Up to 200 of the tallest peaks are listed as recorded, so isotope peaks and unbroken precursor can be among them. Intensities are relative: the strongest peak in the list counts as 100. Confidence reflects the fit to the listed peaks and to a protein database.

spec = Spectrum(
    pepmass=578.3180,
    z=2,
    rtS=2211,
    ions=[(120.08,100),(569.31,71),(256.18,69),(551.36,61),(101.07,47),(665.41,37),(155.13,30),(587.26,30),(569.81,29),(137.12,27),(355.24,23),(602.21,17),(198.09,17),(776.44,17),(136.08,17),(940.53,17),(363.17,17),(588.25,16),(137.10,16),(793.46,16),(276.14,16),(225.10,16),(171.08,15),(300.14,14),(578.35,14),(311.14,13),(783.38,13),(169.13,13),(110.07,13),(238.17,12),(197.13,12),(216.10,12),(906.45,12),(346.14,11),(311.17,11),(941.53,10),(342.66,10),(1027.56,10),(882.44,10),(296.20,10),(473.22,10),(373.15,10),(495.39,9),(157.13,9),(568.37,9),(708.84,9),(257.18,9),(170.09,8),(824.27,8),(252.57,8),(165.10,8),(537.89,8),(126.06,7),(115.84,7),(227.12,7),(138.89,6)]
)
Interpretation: QSFQNPVVTK(+8) (prob. 0.99)
Modifications: a heavy SILAC label on K10
Error: +3.4 ppm
Explained intensity: 73%
Bonds covered: 8 of 9
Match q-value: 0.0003
Protein match: E3 ubiquitin-protein ligase RNF113A (RNF113A, O15541)
Protein positions: 267-276
Organism: Homo sapiens
Measured neutral mass: 1154.621 Da
Order taken from the database: P6-V7
Ions assigned:
ion	m/z
a1+	101.07
F immonium	120.08
y1-H2O+	137.12
y1+	155.13
internal-PV-CO	169.13
internal-PV	197.13
b2-H2O+	198.09
b2+	216.10
y2-H2O+	238.17
y2+	256.18
y2+ M+1	257.18
internal-FQ	276.14
internal-PVV	296.20
internal-NPV	311.17
b3-NH3+	346.14
y3+	355.24
b3+	363.17
b4-H2O+	473.22
y5+	551.36
precursor-H2O++	569.31
precursor-H2O++ M+1	569.81
b5-H2O+	587.26
y6+	665.41
y7-NH3+	776.44
b7-H2O+	783.38
y7+	793.46
b8-H2O+	882.44
y8+	940.53
y8+ M+1	941.53
y9+	1027.56

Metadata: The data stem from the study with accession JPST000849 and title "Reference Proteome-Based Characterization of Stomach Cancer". In terms of species, the sample is from Homo sapiens. Recorded for this sample: strain: MKN-74; material: cells; health: stomach cancer; fraction: fraction 7. The digesting enzyme was trypsin. Fragmentation: HCD; instrument: Q Exactive.